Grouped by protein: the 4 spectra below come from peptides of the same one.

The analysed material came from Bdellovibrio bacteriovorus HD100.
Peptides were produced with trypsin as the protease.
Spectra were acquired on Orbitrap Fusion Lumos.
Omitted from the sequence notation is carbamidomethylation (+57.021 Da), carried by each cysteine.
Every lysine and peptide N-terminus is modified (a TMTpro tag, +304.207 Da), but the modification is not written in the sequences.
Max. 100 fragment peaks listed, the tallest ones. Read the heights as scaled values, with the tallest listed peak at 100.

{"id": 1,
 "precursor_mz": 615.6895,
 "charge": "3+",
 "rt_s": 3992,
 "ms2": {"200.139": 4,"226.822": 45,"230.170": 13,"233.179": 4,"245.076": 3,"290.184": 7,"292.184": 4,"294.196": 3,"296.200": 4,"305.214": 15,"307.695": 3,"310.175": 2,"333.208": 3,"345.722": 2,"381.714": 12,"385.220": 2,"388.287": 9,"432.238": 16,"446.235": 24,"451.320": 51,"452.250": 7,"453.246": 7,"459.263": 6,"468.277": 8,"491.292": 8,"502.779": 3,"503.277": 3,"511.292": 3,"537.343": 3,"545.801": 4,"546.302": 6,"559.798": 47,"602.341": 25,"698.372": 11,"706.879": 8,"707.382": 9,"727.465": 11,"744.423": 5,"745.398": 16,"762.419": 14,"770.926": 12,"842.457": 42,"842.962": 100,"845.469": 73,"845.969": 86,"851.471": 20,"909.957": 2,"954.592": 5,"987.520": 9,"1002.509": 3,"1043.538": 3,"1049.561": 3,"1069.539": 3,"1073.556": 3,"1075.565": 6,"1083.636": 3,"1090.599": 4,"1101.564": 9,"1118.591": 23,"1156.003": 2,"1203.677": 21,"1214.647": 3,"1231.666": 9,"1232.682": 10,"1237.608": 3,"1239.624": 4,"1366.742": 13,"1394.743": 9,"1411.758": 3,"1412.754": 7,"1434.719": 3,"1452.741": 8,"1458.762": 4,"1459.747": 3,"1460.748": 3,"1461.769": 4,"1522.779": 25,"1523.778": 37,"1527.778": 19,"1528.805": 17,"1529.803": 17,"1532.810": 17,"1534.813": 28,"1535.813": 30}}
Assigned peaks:
ion	m/z
y(1)	451.320
y(2)^2	307.695
y(3)	727.465
y(5)	954.592
y(6)	1083.636
b(1)	491.292
b(3)	762.419
b(3)^2	381.714
b(4)^2	446.235
b(5)^2	502.779
b(6)	1118.591
b(6)^2	559.798
b(7)	1231.666
b(8)	1394.743
b(3)-17	745.398
b(5)-17	987.520
b(6)-17	1101.564
b(7)-17	1214.647
a(6)	1090.599
a(7)	1203.677
a(8)	1366.742
intact tag	305.214
Putative peptide: WRDEINIYK [secure, 99%]

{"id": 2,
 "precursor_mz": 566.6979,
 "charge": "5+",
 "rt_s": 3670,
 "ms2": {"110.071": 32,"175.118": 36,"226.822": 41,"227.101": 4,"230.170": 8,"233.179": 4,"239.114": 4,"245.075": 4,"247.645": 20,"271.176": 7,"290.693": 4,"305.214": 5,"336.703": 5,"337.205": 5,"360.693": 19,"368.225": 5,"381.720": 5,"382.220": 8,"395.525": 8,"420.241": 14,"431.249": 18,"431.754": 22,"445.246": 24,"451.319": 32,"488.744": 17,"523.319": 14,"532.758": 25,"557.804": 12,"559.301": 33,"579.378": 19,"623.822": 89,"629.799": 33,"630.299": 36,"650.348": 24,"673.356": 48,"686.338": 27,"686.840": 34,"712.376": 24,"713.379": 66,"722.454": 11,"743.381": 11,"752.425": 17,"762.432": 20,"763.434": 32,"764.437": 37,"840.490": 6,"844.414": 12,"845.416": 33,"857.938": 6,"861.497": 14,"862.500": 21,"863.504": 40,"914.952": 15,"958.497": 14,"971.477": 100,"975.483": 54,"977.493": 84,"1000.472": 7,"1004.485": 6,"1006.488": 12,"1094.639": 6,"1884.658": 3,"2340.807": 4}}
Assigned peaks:
ion	m/z
y(1)	175.118
y(3)^2	247.645
y(5)^2	360.693
y(8)^2	532.758
y(10)^2	629.799
y(11)^2	686.338
b(2)	523.319
b(4)	752.425
b(5)^2	445.246
b(7)^2	559.301
b(8)^2	623.822
b(9)^2	673.356
imm. H	110.071
intact tag	305.214
y(10)^2 isotope	630.299
y(11)^2 isotope	686.840
Putative peptide: FAQTHIDEVIIGHTNEPEYRR [secure, 99%]

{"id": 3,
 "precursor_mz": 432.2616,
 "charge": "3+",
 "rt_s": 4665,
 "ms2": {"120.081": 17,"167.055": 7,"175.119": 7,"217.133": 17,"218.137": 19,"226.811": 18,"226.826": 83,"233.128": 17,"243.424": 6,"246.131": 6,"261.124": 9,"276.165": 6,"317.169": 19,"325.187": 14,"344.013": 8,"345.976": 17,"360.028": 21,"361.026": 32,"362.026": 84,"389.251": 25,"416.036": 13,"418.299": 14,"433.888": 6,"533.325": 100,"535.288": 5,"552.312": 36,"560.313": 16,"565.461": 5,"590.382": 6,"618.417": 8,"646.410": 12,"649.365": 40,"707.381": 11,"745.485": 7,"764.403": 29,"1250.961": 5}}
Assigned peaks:
ion	m/z
y(1)	175.119
y(2)	276.165
y(3)	389.251
y(4)	552.312
y(5)	649.365
y(5)^2	325.187
b(1)	418.299
b(2)	533.325
b(3)	646.410
y(4)-17	535.288
a(3)	618.417
Putative peptide: IDIPYITR [secure, 99%]

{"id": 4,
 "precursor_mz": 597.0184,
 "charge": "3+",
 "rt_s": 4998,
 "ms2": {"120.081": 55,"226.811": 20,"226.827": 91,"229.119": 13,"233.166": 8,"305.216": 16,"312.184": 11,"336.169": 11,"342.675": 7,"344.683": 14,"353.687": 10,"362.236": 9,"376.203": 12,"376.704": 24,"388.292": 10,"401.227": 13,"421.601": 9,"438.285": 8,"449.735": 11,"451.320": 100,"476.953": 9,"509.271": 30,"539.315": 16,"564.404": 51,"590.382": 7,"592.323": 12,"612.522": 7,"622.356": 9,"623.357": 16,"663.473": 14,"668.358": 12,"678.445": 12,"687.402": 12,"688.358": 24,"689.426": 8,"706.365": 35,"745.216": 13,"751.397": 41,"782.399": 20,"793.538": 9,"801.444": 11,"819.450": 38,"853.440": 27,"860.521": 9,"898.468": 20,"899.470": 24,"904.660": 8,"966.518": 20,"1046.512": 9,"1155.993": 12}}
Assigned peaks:
ion	m/z
y(1)	451.320
y(2)	564.404
y(3)	663.473
b(1)	362.236
b(2)	509.271
b(3)	622.356
b(4)	751.397
b(5)	898.468
b(4)-64	687.402
imm. F	120.081
intact tag	305.216
Putative peptide: GM(+15.99)IEFVEVLK [secure, 99%]

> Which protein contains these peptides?
Serine protein kinase (prkA, Q6MR70).

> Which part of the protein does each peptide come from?
GMIEFVEVLK (299-308), FAQTHIDEVIIGHTNEPEYRR (331-351), IDIPYITR (368-375), WRDEINIYK (376-384).

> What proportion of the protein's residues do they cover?
Of the 691 residues in the protein, the peptides cover 48, or 7%.